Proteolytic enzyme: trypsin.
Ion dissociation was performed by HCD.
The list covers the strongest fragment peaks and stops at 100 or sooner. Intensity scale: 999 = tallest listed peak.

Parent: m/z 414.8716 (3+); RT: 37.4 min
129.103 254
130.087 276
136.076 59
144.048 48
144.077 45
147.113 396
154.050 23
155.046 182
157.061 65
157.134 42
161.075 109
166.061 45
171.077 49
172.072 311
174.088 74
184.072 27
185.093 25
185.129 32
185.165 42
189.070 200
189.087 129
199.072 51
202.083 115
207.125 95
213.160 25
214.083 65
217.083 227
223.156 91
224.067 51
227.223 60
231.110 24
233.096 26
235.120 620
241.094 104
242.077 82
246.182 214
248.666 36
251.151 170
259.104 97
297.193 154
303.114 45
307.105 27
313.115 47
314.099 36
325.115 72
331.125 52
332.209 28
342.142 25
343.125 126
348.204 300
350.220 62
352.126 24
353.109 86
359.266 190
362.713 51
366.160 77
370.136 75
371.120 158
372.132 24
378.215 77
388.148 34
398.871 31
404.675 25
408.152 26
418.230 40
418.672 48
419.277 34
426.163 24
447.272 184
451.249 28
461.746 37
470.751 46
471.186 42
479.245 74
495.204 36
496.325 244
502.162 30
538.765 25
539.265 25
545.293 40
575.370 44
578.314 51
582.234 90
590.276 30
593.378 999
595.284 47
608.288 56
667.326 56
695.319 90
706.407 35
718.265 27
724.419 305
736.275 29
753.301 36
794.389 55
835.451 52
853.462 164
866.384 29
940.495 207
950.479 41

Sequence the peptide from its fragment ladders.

Precursor neutral mass is 1241.593 Da (m/z 414.8716, charge state 3+).

The y series goes from the C-terminus, and its starting value is water plus a proton (19.018):
y1 147.113: +128.095 = K
y2 246.182: +99.069 = V
y3 359.266: +113.084 = L/I
y4 496.325: +137.059 = H
y5 593.378: +97.053 = P
y6 724.419: +131.041 = M
y7 853.462: +129.043 = E
y8 940.495: +87.033 = S
What is left from the last y ion to MH+: 302.11 = unidentified residues

b series, read from the N-terminus, beginning at a proton (1.007):
b2 189.070: +188.063 = a gap that could be G + M, or S + T
b3 303.114: +114.044 = N

Putting the steps together: (188.063 Da)NSEMPHLVK. This is not a full sequence. I and L are not distinguished.

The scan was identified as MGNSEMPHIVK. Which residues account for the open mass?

- MG: calculated 188.062, observed 188.063
The whole peptide comes to 1241.590 Da, against 1241.593 measured.

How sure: confident
Matched peaks:
  129.103 y1-18
  130.087 y1-17
  147.113 y1
  161.075 a2
  189.070 b2
  241.094 int. GNS-18
  246.182 y2
  248.666 y4^2
  259.104 int. GNS
  297.193 y5^2
  303.114 b3
  313.115 int. NSE-18
  331.125 int. NSE
  348.204 int. PHI
  350.220 int. HIV
  359.266 y3
  362.713 y6^2
  366.160 int. MPH
  372.132 b4-18
  388.148 int. GNSE
  418.230 y7-18^2
  447.272 int. PHIV
  461.746 y8-18^2
  470.751 y8^2
  479.245 int. MPHI
  495.204 int. EMPH
  496.325 y4
  502.162 b5-17
  593.378 y5
  724.419 y6
  835.451 y7-18
  853.462 y7
  940.495 y8